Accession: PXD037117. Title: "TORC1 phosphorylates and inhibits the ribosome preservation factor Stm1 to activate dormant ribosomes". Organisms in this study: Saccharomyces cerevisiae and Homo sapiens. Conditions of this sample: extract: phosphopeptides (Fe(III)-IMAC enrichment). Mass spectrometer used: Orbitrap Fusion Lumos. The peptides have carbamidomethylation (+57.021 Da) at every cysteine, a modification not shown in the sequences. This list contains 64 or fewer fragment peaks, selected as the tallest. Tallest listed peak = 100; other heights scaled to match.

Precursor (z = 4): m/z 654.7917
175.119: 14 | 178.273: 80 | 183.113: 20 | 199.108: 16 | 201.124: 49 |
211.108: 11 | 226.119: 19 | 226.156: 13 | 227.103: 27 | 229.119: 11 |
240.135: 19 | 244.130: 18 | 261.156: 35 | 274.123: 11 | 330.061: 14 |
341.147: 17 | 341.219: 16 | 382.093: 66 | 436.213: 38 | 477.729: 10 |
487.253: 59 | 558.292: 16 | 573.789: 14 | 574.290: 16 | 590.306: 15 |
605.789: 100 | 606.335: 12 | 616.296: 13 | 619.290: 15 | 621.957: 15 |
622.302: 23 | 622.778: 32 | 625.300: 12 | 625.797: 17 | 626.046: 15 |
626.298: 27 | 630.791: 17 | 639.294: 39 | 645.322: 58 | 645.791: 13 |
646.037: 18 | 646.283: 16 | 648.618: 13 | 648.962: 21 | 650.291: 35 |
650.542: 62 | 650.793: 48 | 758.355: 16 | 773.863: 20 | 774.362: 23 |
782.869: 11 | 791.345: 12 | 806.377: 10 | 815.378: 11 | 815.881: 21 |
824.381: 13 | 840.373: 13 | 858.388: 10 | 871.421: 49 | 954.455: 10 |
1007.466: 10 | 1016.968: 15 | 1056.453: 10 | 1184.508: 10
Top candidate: EVEKQEDTENHPKT[Phospho]PESAPENK, probability 0.99
Modified residues: phosphorylation on T14; Formula: C105H167N30O46P; Theoretical neutral mass: 2615.1388 Da; Error: -0.4 ppm; Cleavages seen: 10 of 21; Order not shown by the fragments: E1-V2, E3-D7, T8-H11, P12-K13, P19-E20, N21-K22
Explained peaks:
175.119: 14 "?" | 178.273: 80 "?" | 183.113: 20 "?" | 199.108: 16 "internal PE-CO" | 201.124: 49 "a2" |
211.108: 11 "b2-H2O" | 226.119: 19 "?" | 226.156: 13 "internal PK" | 227.103: 27 "internal PE" | 229.119: 11 "b2" |
240.135: 19 "?" | 244.130: 18 "y4²⁺" | 261.156: 35 "y2" | 274.123: 11 "?" | 330.061: 14 "?" |
341.147: 17 "internal PEN" | 341.219: 16 "?" | 382.093: 66 "?" | 436.213: 38 "y8²⁺" | 477.729: 10 "y9-H3PO4²⁺" |
487.253: 59 "y4" | 558.292: 16 "y5" | 573.789: 14 "?" | 574.290: 16 "?" | 590.306: 15 "y11-H3PO4²⁺" |
605.789: 100 "?" | 606.335: 12 "?" | 616.296: 13 "?" | 619.290: 15 "?" | 621.957: 15 "?" |
622.302: 23 "?" | 622.778: 32 "?" | 625.300: 12 "?" | 625.797: 17 "?" | 626.046: 15 "?" |
626.298: 27 "?" | 630.791: 17 "?" | 639.294: 39 "y11²⁺" | 645.322: 58 "y6" | 645.791: 13 "?" |
646.037: 18 "?" | 646.283: 16 "?" | 648.618: 13 "?" | 648.962: 21 "?" | 650.291: 35 "p-H2O⁴⁺" |
650.542: 62 "p-NH3⁴⁺" | 650.793: 48 "p-NH3⁴⁺ iso1" | 758.355: 16 "?" | 773.863: 20 "b13-H2O²⁺" | 774.362: 23 "y7" |
782.869: 11 "b13²⁺" | 791.345: 12 "?" | 806.377: 10 "?" | 815.378: 11 "?" | 815.881: 21 "?" |
824.381: 13 "b14-H3PO4²⁺" | 840.373: 13 "b7-H2O" | 858.388: 10 "b7" | 871.421: 49 "y8" | 954.455: 10 "y9-H3PO4" |
1007.466: 10 "?" | 1016.968: 15 "y18-H3PO4²⁺" | 1056.453: 10 "b18-H2O²⁺" | 1184.508: 10 "b10-H2O"